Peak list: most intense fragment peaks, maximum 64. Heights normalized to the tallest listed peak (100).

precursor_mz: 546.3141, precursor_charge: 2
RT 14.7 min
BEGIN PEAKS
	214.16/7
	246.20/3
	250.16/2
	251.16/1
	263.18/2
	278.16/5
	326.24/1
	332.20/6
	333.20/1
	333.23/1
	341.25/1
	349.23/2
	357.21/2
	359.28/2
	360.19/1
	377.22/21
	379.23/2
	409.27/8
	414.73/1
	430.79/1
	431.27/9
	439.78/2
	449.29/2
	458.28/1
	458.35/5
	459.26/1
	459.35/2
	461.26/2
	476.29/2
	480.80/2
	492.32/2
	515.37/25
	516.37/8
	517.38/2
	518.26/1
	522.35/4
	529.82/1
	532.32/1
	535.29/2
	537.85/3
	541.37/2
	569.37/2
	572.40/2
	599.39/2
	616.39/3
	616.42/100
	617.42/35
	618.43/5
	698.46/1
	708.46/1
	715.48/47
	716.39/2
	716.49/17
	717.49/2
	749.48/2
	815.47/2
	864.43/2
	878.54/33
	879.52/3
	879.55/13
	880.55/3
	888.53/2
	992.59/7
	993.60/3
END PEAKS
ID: VNYVTGVIAR, probability 99%
PTMs: none
Chemical formula: C49H82N14O14
Intensity explained: 67%
Bonds covered: 6 of 9
Protein match: V-type proton ATPase subunit a, vacuolar isoform (VPH1, P32563)
Neutral mass: 1090.614 Da
Specificity: one end was not made by the enzyme
Annotation:
BEGIN PEAKS
	214.16/7 <b2>
	246.20/3 <y2>
	250.16/2 <unknown>
	251.16/1 <unknown>
	263.18/2 <unknown>
	278.16/5 <unknown>
	326.24/1 <unknown>
	332.20/6 <unknown>
	333.20/1 <unknown>
	333.23/1 <unknown>
	341.25/1 <unknown>
	349.23/2 <unknown>
	357.21/2 <unknown>
	359.28/2 <unknown>
	360.19/1 <unknown>
	377.22/21 <b3>
	379.23/2 <unknown>
	409.27/8 <unknown>
	414.73/1 <unknown>
	430.79/1 <unknown>
	431.27/9 <unknown>
	439.78/2 <y8^2+>
	449.29/2 <unknown>
	458.28/1 <unknown>
	458.35/5 <unknown>
	459.26/1 <unknown>
	459.35/2 <unknown>
	461.26/2 <unknown>
	476.29/2 <b4>
	480.80/2 <unknown>
	492.32/2 <unknown>
	515.37/25 <y5>
	516.37/8 <y5 isotope>
	517.38/2 <unknown>
	518.26/1 <unknown>
	522.35/4 <unknown>
	529.82/1 <unknown>
	532.32/1 <unknown>
	535.29/2 <unknown>
	537.85/3 <unknown>
	541.37/2 <unknown>
	569.37/2 <unknown>
	572.40/2 <unknown>
	599.39/2 <unknown>
	616.39/3 <unknown>
	616.42/100 <y6>
	617.42/35 <y6 isotope>
	618.43/5 <unknown>
	698.46/1 <unknown>
	708.46/1 <unknown>
	715.48/47 <y7>
	716.39/2 <unknown>
	716.49/17 <unknown>
	717.49/2 <unknown>
	749.48/2 <unknown>
	815.47/2 <unknown>
	864.43/2 <unknown>
	878.54/33 <y8>
	879.52/3 <y8 isotope>
	879.55/13 <unknown>
	880.55/3 <unknown>
	888.53/2 <unknown>
	992.59/7 <y9>
	993.60/3 <y9 isotope>
END PEAKS

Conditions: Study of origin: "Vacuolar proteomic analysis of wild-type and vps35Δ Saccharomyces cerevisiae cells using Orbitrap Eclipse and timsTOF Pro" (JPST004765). Source organism: Saccharomyces cerevisiae. Sample conditions: strain: BY4741; material: isolated vacuoles; genotype: wild type; time: stationary phase. Peptides were generated by digestion with trypsin. Fragment tolerance: 0.5 m/z.